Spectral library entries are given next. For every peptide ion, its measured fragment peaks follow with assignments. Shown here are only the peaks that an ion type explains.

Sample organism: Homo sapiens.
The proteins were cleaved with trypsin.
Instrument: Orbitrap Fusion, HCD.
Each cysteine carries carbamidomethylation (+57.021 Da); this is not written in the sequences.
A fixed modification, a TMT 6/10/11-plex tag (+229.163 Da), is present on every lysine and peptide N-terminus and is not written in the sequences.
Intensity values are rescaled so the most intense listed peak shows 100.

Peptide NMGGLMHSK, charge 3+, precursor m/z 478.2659
230.170  95.3 <whole tag>
291.682  9.8 <y3-H2O^2>
300.687  20.6 <y3^2>
344.213  13.5 <b1>
376.275  59.8 <y1>
463.307  100.0 <y2>
475.251  7.8 <b2>
532.275  13.8 <b3>
582.354  7.4 <y3-H2O>
589.296  88.1 <b4>
600.366  31.2 <y3>
674.382  50.0 <a5>
702.380  59.6 <b5>
731.405  5.2 <y4>
805.427  6.7 <a6>
833.418  17.1 <b6>
How sure: 0.99

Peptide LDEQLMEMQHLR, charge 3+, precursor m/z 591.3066
158.092  4.2 <y1-NH3>
175.119  38.4 <y1>
213.135  3.6 <y3^2>
223.155  3.9 <int(HL-CO)>
230.170  30.9 <whole tag>
233.095  7.0 <int(ME-CO)>
251.150  6.5 <int(HL)>
261.090  7.8 <int(ME)>
288.202  25.7 <y2>
315.258  6.0 <a1>
343.253  12.0 <b1>
379.210  3.2 <int(QHL)>
397.163  5.6 <int(MQH)>
408.236  10.2 <y3-NH3>
425.261  20.5 <y3>
458.280  46.3 <b2>
535.311  3.3 <y4-H2O>
536.294  6.4 <y4-NH3>
553.318  20.1 <y4>
559.328  13.3 <a3>
587.322  62.8 <b3>
667.337  4.0 <y5-NH3>
684.359  33.2 <y5>
687.386  19.1 <a4>
715.381  100.0 <b4>
795.397  6.4 <y6-H2O>
796.382  7.6 <y6-NH3>
800.471  9.6 <a5>
811.444  3.6 <b5-NH3>
813.400  39.1 <y6>
828.464  30.1 <b5>
944.443  35.0 <y7>
959.503  7.0 <b6>
1057.521  10.1 <y8>
1088.538  5.8 <b7>
How sure: 0.99

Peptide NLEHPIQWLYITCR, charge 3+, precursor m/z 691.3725
133.042  25.0 <immonium C(cam)>
136.075  24.8 <immonium Y>
159.091  47.7 <immonium W>
175.119  19.8 <y1>
230.170  100.0 <whole tag>
344.213  11.5 <b1>
362.203  29.2 <b4^2>
457.294  13.9 <b2>
531.301  9.1 <b7^2>
549.283  8.5 <y4>
558.343  36.3 <a3>
586.337  62.8 <b3>
695.404  12.1 <a4>
712.336  11.5 <y5>
723.397  31.1 <b4>
825.425  13.3 <y6>
1011.506  16.1 <y7>
1122.531  7.3 <y8-NH3>
1139.565  15.5 <y8>
How sure: 0.99

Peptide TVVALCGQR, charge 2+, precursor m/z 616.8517
133.043  22.7 <immonium C(cam)>
158.092  15.5 <y1-NH3>
175.118  74.0 <y1>
186.087  11.8 <int(GQ)>
218.060  6.7 <int(CG)>
230.170  70.0 <whole tag>
270.181  8.2 <int(VVA)>
286.152  7.5 <y2-NH3>
303.180  4.5 <y2>
303.222  20.8 <a1>
331.217  56.9 <b1>
343.172  11.3 <y3-NH3>
346.116  10.4 <int(CGQ)>
360.195  11.3 <y3>
402.291  13.4 <a2>
412.275  5.1 <b2-H2O>
430.285  48.6 <b2>
501.355  7.4 <a3>
503.201  20.2 <y4-NH3>
520.227  11.2 <y4>
529.352  56.3 <b3>
600.390  100.0 <b4>
607.850  8.8 <prec-H2O^2>
608.339  10.9 <prec-NH3^2>
633.309  11.2 <y5>
687.320  4.5 <y6-NH3>
704.348  30.9 <y6>
713.473  44.8 <b5>
803.418  38.2 <y7>
873.499  12.9 <b6>
902.481  34.1 <y8>
930.531  6.6 <b7>
How sure: 0.99

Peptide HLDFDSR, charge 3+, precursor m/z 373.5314
120.080  87.4 <immonium F>
158.092  20.2 <y1-NH3>
175.119  71.6 <y1>
184.119  31.6 <b1^2>
230.170  100.0 <whole tag>
235.108  9.8 <int(DF-CO)>
245.124  12.6 <y2-NH3>
262.151  88.2 <y2>
263.103  6.0 <int(DF)>
298.174  21.4 <b3^2>
339.234  22.3 <a1>
367.228  88.6 <b1>
377.176  14.6 <y3>
480.316  51.0 <b2>
524.247  16.8 <y4>
595.338  17.4 <b3>
639.272  18.5 <y5>
How sure: 0.99